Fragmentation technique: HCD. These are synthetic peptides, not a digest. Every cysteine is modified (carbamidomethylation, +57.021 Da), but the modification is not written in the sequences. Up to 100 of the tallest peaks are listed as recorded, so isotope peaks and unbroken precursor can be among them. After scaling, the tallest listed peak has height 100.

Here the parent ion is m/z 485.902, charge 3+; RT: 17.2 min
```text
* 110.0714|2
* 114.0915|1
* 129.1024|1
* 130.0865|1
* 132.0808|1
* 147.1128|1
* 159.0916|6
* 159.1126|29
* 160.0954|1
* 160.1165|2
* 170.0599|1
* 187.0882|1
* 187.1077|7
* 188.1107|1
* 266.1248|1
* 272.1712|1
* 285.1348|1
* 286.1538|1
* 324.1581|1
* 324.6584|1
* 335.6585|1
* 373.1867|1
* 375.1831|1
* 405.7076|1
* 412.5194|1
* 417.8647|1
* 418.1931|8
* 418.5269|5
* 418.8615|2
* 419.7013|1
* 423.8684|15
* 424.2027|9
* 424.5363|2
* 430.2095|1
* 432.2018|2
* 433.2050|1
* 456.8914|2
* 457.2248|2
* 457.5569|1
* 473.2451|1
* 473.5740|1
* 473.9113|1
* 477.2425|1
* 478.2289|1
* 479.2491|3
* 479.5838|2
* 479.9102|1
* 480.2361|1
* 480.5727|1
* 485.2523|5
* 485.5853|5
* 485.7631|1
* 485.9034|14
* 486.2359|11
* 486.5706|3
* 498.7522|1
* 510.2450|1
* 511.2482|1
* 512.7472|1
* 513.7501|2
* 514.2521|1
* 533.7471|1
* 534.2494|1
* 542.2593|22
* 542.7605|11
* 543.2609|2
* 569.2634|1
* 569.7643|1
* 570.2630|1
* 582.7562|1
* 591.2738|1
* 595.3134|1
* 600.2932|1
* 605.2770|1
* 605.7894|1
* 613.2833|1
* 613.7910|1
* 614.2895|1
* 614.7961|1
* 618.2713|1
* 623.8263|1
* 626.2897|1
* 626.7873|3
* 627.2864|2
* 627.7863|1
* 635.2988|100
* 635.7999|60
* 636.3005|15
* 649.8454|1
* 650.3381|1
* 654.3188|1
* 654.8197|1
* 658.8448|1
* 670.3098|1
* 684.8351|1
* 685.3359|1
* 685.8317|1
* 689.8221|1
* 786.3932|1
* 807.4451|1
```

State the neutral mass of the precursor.
Neutral mass: 1454.684 Da; formula: (m/z − 1.00728) × 3.

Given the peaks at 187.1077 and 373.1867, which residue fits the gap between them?
The step is 186.0790; tryptophan (W) has residue mass 186.0793 and matches it.

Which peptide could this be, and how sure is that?
SVWGARETHCPR (0.99)

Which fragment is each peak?
y2 272.17, y3 432.20, y4 569.26, y4^2+ 285.13, y5 670.31, y5^2+ 335.66, y7^2+ 478.23, y8^2+ 513.75, y9^2+ 542.26, y10^2+ 635.30, y10^3+ 423.87, y11^2+ 684.84, y11^3+ 456.89, b2 187.11, b3 373.19, b4 430.21, b7 786.39, b9^2+ 512.75, y9-NH3^2+ 533.75, y10-H2O^2+ 626.29, y10-NH3^2+ 626.79, a2 159.11, prec^3+ 485.90, internal VW 286.15, immonium H 110.07, immonium W 159.09, immonium W M+1 160.10, a2 M+1 160.12, b2 M+1 188.11, y10^3+ M+1 424.20, y10^3+ M+2 424.54, y3 M+1 433.21, y11^3+ M+1 457.22, y11^3+ M+2 457.56, prec^3+ M+1 486.24, prec^3+ M+2 486.57, y8^2+ M+1 514.25, y9-NH3^2+ M+1 534.25, y9^2+ M+1 542.76, y9^2+ M+2 543.26, y4 M+1 570.26, y10-NH3^2+ M+1 627.29, y10-NH3^2+ M+2 627.79, y10^2+ M+1 635.80, y10^2+ M+2 636.30, y11^2+ M+1 685.34, y11^2+ M+2 685.83